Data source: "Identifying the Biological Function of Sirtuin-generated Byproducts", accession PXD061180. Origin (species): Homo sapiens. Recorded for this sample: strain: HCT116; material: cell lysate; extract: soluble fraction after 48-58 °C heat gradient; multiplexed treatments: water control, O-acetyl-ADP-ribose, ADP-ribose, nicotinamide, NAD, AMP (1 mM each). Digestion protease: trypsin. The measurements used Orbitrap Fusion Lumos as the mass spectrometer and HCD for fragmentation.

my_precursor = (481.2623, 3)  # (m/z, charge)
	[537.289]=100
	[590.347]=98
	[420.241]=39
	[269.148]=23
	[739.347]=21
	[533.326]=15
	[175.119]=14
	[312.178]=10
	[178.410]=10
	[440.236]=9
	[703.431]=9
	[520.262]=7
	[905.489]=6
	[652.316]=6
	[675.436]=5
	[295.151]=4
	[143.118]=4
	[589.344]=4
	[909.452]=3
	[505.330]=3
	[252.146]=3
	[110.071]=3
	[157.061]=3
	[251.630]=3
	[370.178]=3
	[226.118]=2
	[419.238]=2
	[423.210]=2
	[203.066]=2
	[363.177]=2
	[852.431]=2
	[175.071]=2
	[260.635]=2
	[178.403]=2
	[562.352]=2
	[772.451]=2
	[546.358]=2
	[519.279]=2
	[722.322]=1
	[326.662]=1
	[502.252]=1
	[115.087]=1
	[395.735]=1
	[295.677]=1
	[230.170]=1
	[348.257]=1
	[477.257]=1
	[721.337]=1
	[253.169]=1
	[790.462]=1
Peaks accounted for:
* 537.29 = y4
* 590.35 = b3
* 420.24 = b1
* 269.15 = y4^2
* 739.35 = y6
* 533.33 = b2
* 175.12 = y1
* 312.18 = y2
* 440.24 = y3
* 703.43 = b4
* 520.26 = y4-NH3
* 905.49 = b6
* 652.32 = y5
* 675.44 = a4
* 295.15 = y2-NH3
* 909.45 = y8
* 505.33 = a2
* 110.07 = immonium H
* 370.18 = y6^2
* 226.12 = int PQ
* 423.21 = y3-NH3
* 203.07 = int SD
* 363.18 = int PQH
* 852.43 = y7
* 175.07 = int SD-CO
* 260.64 = y4-NH3^2
* 562.35 = a3
* 772.45 = b5-H2O
* 519.28 = y4-H2O
* 722.32 = y6-NH3
* 326.66 = y5^2
* 721.34 = y6-H2O
* 790.46 = b5
Best hit: (tmtpro)-DIGISDPQHR
Certainty: 99%
Modifications: a TMTpro tag on the N-terminus | Precursor mass error: +0.3 ppm | Explained intensity: 91% | Backbone bonds with an ion: 9 of 9 | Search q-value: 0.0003 | Protein match: Ankyrin repeat and SAM domain-containing protein 1A (ANKS1A, Q92625) | Location: 740-749 | Taxon: Homo sapiens